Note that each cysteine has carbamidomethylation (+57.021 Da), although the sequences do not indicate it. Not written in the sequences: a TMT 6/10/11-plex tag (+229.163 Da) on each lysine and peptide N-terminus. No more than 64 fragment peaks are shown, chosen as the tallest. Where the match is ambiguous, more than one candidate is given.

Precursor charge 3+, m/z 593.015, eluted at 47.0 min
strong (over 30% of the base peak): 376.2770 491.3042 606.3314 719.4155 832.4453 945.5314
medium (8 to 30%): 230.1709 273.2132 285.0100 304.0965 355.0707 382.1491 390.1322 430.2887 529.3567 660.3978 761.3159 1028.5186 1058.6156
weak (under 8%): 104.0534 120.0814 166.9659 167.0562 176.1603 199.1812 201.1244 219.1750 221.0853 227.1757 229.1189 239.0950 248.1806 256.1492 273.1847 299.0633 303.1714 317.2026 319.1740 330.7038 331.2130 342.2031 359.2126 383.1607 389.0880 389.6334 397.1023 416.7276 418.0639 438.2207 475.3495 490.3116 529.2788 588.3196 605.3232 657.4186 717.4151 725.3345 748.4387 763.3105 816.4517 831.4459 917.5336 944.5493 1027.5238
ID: TVVMGDLLIDDK
Match confidence: high, 90%
Molecular formula: C73[13C]8H139N15[15N]2O24S
Intensity explained: 71%
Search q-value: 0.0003
Species: Mus musculus
Observed mass: 1776.023 Da
Order taken from the database: T1-V2
Assignments:
m/z 104.0534: imm M
m/z 199.1812: LL-CO internal
m/z 201.1244: DL-CO internal
m/z 227.1757: LL internal
m/z 229.1189: DL internal
m/z 230.1709: cleaved tag
m/z 304.0965: MGD internal
m/z 342.2031: DLL internal
m/z 376.2770: y1
m/z 430.2887: b2
m/z 491.3042: y2
m/z 529.3567: b3
m/z 588.3196: y3-H2O
m/z 606.3314: y3
m/z 660.3978: b4
m/z 717.4151: b5
m/z 719.4155: y4
m/z 832.4453: b6
m/z 917.5336: a7
m/z 945.5314: b7
m/z 1058.6156: b8

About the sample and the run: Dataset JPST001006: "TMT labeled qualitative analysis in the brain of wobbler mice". Taxon: Mus musculus. Sample conditions: material: brain; tmt mix: wobbler and wild type; fraction: 12. Protein digestion was performed with trypsin. Recorded on Q Exactive.